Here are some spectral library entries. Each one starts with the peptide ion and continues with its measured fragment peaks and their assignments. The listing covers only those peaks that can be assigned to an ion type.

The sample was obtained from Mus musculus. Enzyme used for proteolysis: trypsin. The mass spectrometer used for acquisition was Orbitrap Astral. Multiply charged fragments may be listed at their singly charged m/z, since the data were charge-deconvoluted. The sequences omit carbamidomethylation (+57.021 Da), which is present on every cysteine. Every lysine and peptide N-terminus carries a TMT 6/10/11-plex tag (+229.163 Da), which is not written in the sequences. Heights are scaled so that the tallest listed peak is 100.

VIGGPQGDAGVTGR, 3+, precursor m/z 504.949
112.087	3	immonium R-NH3
141.066	2	int(TG-H2O)
155.081	3	int(GP)
157.098	3	int(GV)
158.092	8	y1-NH3
159.076	3	int(TG)
175.119	10	y1
215.114	5	y2-NH3
226.118	13	int(PQ)
230.170	16	whole tag
232.140	4	y2
244.093	2	int(GDA)
283.140	3	int(GPQ)
301.114	3	int(QGD)
301.244	11	a1
315.168	2	int(GVTG)
316.162	11	y3-NH3
329.182	2	int(AGVT)
329.239	22	b1
333.188	11	y3
398.166	2	int(PQGD)
414.327	3	a2
432.257	6	y4
442.322	13	b2
489.278	30	y5
499.344	31	b3
528.370	10	a4
556.366	100	b4
560.315	29	y6
675.342	9	y7
714.354	2	y8-H2O
732.363	23	y8
781.478	6	b6
838.498	4	b7
843.397	9	y9-NH3
860.421	4	y9
936.500	3	b8-NH3
940.447	2	y10-NH3
953.526	4	b8
P(correct): 0.99